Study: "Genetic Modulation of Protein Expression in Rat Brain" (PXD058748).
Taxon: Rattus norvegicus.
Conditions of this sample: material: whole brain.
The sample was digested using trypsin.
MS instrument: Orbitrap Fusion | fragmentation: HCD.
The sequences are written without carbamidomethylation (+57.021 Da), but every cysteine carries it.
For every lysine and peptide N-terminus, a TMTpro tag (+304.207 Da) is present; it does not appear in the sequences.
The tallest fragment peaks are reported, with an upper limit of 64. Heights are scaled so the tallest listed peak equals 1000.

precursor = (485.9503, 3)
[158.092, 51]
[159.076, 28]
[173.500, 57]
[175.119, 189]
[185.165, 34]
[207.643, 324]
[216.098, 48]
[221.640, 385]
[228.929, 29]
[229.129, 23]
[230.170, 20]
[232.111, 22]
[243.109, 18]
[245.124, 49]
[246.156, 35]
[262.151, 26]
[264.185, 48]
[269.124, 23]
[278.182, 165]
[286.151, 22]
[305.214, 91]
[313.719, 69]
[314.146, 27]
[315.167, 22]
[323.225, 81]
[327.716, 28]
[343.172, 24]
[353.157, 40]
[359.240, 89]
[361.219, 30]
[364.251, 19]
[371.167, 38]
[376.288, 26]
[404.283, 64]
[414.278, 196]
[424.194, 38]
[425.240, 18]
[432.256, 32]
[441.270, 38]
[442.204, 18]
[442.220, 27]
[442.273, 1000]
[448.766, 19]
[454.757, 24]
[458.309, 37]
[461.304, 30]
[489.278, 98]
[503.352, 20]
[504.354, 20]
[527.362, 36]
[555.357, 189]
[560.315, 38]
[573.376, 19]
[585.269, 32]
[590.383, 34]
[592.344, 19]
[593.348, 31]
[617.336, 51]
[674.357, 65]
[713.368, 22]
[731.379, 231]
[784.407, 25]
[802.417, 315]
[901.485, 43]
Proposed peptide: HLVAGGGAGAVSR
Estimated probability: 99%
Also possible: -
PTMs: only the fixed ones
Elemental formula: C56[13C]7H107N19[15N]2O18
Calculated monoisotopic mass: 1454.8279 Da
Error: +0.8 ppm
Cleavages seen: 12 of 12
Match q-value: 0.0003
Protein match: Mitochondrial adenyl nucleotide antiporter SLC25A25 (Slc25a25, Q8K3P6)
Precursor neutral mass: 1454.829 Da
Order taken from the database: none
What each peak is:
[158.092, 51] <y1-NH3>
[159.076, 28] <?>
[173.500, 57] <?>
[175.119, 189] <y1>
[185.165, 34] <?>
[207.643, 324] <?>
[216.098, 48] <?>
[221.640, 385] <b1^2>
[228.929, 29] <?>
[229.129, 23] <?>
[230.170, 20] <?>
[232.111, 22] <?>
[243.109, 18] <AGGG internal>
[245.124, 49] <y2-NH3>
[246.156, 35] <?>
[262.151, 26] <y2>
[264.185, 48] <?>
[269.124, 23] <?>
[278.182, 165] <b2^2>
[286.151, 22] <?>
[305.214, 91] <intact tag>
[313.719, 69] <?>
[314.146, 27] <?>
[315.167, 22] <GAVS internal>
[323.225, 81] <?>
[327.716, 28] <b3^2>
[343.172, 24] <?>
[353.157, 40] <?>
[359.240, 89] <?>
[361.219, 30] <y3>
[364.251, 19] <?>
[371.167, 38] <?>
[376.288, 26] <?>
[404.283, 64] <?>
[414.278, 196] <a1>
[424.194, 38] <?>
[425.240, 18] <?>
[432.256, 32] <y4>
[441.270, 38] <?>
[442.204, 18] <?>
[442.220, 27] <?>
[442.273, 1000] <b1>
[448.766, 19] <b7^2>
[454.757, 24] <?>
[458.309, 37] <?>
[461.304, 30] <?>
[489.278, 98] <y5>
[503.352, 20] <?>
[504.354, 20] <?>
[527.362, 36] <a2>
[555.357, 189] <b2>
[560.315, 38] <y6>
[573.376, 19] <?>
[585.269, 32] <?>
[590.383, 34] <?>
[592.344, 19] <?>
[593.348, 31] <?>
[617.336, 51] <y7>
[674.357, 65] <y8>
[713.368, 22] <y9-H2O>
[731.379, 231] <y9>
[784.407, 25] <y10-H2O>
[802.417, 315] <y10>
[901.485, 43] <y11>